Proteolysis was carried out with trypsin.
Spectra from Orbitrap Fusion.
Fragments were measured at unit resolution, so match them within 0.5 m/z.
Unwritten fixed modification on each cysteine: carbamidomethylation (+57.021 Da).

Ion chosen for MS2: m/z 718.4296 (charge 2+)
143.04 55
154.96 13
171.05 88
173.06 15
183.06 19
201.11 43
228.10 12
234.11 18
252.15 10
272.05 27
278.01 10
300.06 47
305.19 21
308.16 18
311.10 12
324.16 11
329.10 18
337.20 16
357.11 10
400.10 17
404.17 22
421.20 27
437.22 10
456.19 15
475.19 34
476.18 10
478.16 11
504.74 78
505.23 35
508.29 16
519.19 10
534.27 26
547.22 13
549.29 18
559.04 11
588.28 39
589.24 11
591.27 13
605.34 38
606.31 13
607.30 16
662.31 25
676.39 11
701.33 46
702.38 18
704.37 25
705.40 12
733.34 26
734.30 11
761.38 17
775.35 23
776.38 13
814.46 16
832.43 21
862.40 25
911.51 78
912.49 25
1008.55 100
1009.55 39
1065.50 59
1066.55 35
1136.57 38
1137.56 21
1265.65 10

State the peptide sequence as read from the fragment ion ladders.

Precursor m/z 718.4296, charge 2+, neutral mass 1434.845 Da.

y ions, from the C-terminus, starting at water plus a proton (19.018):
y2 234.11: +215.09 = tentatively K/Q + S, or N + T, order unknown
y3 305.19: +71.08 = A
y4 404.17: +98.98 = V
y5 475.19: +71.02 = A
y6 588.28: +113.09 = L/I
y7 701.33: +113.05 = L/I
y8 814.46: +113.13 = L/I
y9 911.51: +97.05 = P
y10 1008.55: +97.04 = P
y11 1065.50: +56.95 = G
y12 1136.57: +71.07 = A
y13 1265.65: +129.08 = E
Subtracting the last y ion from MH+: 170.20 = tentatively A + V, or G + L/I, order unknown

From the N-terminus, the b series, with one proton (1.007) as its origin:
b2 171.05: +170.04 = tentatively A + V, or G + L/I, order unknown
b3 300.06: +129.01 = E

Together the steps give <170.04>EAGPPLLLAVA<215.09>, with each open stretch written as its mass. Mass does not tell L from I, so L stands for either.

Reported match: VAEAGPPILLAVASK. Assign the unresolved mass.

170.04: VA, 170.106 by calculation
215.09: SK, 215.127 by calculation
Its calculated mass is 1434.845 Da, and the precursor gives 1434.845.

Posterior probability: 99%
Fragment annotation: y10 = 1008.55, b2 = 171.05, y10^2+ = 504.74, y9 = 911.51, y11 = 1065.50, a2 = 143.04, b3 = 300.06, y7 = 701.33, y6 = 588.28, y10 isotope = 1009.55, y12 = 1136.57, y11 isotope = 1066.55, y5 = 475.19, a3 = 272.05, y9 isotope = 912.49, y4 = 404.17, y3 = 305.19, y12 isotope = 1137.56, y2 = 234.11, y7 isotope = 702.38, a5 = 400.10, y8 = 814.46, y9^2+ = 456.19, y6 isotope = 589.24, y5 isotope = 476.18, y13 = 1265.65